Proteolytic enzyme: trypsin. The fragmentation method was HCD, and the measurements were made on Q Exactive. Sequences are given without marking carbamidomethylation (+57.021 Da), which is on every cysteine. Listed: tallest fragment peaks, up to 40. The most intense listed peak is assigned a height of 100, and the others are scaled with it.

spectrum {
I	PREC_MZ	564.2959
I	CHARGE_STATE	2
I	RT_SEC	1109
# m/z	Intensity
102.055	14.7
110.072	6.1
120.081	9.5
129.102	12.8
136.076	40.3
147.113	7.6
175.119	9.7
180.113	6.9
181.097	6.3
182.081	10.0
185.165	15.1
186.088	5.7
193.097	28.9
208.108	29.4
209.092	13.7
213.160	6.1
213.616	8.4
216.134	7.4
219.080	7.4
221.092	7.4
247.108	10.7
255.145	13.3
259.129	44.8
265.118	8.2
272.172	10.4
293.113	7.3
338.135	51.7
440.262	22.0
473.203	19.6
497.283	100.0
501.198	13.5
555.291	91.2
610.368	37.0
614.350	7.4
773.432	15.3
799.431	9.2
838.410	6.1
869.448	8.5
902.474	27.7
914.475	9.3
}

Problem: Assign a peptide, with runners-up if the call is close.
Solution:
1. QPEYLGPAPR - 99%

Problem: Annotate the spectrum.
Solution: 175.119 (y1+), 272.172 (y2+), 440.262 (y4+), 497.283 (y5+), 610.368 (y6+), 773.432 (y7+), 902.474 (y8+), 255.145 (y2-NH3+), 208.108 (b2-H2O+), 209.092 (b2-NH3+), 338.135 (b3-NH3+), 501.198 (b4-NH3+), 838.410 (b8-H2O+), 555.291 (precursor-H2O++), 265.118 (internal EY-CO), 293.113 (internal EY), 102.055 (E immonium), 136.076 (Y immonium)